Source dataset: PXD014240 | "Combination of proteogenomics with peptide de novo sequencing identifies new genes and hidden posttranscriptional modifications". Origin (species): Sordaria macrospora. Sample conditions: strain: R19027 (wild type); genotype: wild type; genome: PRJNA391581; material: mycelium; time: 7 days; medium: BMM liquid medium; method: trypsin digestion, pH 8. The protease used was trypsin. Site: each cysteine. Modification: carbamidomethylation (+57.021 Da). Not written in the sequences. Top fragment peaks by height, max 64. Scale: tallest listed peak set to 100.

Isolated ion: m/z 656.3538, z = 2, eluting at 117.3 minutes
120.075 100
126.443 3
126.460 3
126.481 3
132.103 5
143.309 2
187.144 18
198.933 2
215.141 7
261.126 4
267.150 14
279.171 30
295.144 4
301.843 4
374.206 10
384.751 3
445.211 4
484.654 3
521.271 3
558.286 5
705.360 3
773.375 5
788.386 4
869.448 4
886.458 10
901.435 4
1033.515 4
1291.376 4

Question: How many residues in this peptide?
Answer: A total of 11 residues.

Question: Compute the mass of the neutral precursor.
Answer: 1310.693 Da [(m/z − 1.00728) × 2].

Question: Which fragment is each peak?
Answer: y1 = 132.103 | y2 = 279.171 | b2 = 215.141 | b7 = 773.375 | b8 = 886.458 | b9 = 1033.515 | b8-NH3 = 869.448 | a2 = 187.144 | internal PYL = 374.206 | internal PYLF = 521.271 | internal PSPYL = 558.286 | internal PSPYLF = 705.360

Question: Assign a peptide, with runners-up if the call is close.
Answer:
  TLNPSPYLFFL, 99%

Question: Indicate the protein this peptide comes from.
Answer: Anthranilate synthase (SMACR_08688, A0A8S8ZG58), residues 287 to 297.

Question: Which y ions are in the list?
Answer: y1 and y2.